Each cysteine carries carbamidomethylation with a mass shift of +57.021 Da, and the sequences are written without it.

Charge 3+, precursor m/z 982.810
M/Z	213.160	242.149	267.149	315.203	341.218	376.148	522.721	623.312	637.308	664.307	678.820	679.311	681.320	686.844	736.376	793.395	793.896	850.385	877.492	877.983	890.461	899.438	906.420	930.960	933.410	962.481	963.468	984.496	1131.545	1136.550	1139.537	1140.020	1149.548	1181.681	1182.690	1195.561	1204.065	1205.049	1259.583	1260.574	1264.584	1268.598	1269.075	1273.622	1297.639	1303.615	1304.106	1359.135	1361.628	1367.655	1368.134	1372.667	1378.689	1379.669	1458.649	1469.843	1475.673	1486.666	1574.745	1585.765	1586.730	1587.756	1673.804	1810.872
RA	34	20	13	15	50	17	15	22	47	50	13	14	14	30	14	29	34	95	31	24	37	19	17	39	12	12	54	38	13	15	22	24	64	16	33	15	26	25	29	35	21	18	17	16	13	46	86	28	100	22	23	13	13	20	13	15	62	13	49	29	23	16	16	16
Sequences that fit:
1. VLQAQECGHLHVVNPDWLWSCLER | confident, 99%
Protein's organism: Homo sapiens | Precursor neutral mass: 2945.408 Da | Stretches of unproven order: V1-L2, A4-Q5, C7-H9, S20-R24
Ion assignments: {"y5": 664.31, "y6": 850.39, "y7": 963.47, "y8": 1149.55, "y9": 1264.58, "y10": 1361.63, "y10++": 681.32, "y11": 1475.67, "y12": 1574.75, "y13": 1673.80, "y14": 1810.87, "y15++": 962.48, "y18++": 1139.54, "y19++": 1204.07, "y21++": 1303.62, "b2": 213.16, "b3": 341.22, "b10": 1136.55, "b11": 1273.62, "b11++": 637.31, "b12": 1372.67, "b12++": 686.84, "b13++": 736.38, "b14++": 793.40, "b16++": 899.44, "y8-H2O": 1131.55, "y11-NH3": 1458.65, "y20-NH3++": 1259.58, "y22-NH3++": 1359.14, "internal LQ": 242.15, "b14++ iso1": 793.90, "y21++ iso1": 1304.11}

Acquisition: organism=Homo sapiens. Conditions of this sample: run type: fraction series; strain: MHCC97H; material: cells; health: hepatocellular carcinoma; method: Q Exactive, data-dependent LC-MS/MS; fraction: fraction 15. The technique used to fragment the peptides was HCD.